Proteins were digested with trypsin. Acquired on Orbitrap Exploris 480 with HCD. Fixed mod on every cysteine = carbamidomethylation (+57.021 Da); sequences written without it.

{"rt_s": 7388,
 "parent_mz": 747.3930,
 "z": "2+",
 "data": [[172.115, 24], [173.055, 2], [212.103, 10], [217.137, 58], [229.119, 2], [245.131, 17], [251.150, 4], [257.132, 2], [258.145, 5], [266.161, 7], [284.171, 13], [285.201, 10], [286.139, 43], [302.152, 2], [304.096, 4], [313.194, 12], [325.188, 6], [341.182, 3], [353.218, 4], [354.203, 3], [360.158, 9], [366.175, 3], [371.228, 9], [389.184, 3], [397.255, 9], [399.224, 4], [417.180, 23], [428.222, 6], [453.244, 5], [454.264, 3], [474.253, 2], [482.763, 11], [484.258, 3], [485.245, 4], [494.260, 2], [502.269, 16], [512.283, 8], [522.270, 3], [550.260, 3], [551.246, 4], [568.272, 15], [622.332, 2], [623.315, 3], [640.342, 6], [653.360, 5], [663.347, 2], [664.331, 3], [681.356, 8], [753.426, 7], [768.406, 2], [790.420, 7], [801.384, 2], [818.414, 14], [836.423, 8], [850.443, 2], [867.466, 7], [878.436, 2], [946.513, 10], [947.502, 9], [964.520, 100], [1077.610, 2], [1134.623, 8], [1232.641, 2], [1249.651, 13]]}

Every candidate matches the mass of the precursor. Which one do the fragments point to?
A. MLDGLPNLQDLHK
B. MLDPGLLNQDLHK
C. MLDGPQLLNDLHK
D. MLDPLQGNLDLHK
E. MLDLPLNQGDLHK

Select A (MLDGLPNLQDLHK). Match counts for b and y ions: 14 for A, 9 for B, 9 for C, 7 for D and 7 for E.

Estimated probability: 99%
Labelled peaks: 173.055 -> int(DG), 212.103 -> int(PN), 217.137 -> a2, 229.119 -> int(LD), 245.131 -> b2, 251.150 -> int(LH), 266.161 -> y2-H2O, 284.171 -> y2, 286.139 -> int(LDG), 325.188 -> int(LPN), 360.158 -> b3, 366.175 -> int(DLH), 389.184 -> a4, 397.255 -> y3, 399.224 -> int(LDGL), 417.180 -> b4, 453.244 -> int(PNLQ), 474.253 -> y8-NH3 2+, 482.763 -> y8 2+, 512.283 -> y4, 568.272 -> int(PNLQD), 622.332 -> y5-H2O, 623.315 -> y5-NH3, 640.342 -> y5, 681.356 -> int(PNLQDL), 753.426 -> y6, 850.443 -> y7-NH3, 867.466 -> y7, 946.513 -> y8-H2O, 947.502 -> y8-NH3, 964.520 -> y8, 1077.610 -> y9, 1134.623 -> y10, 1249.651 -> y11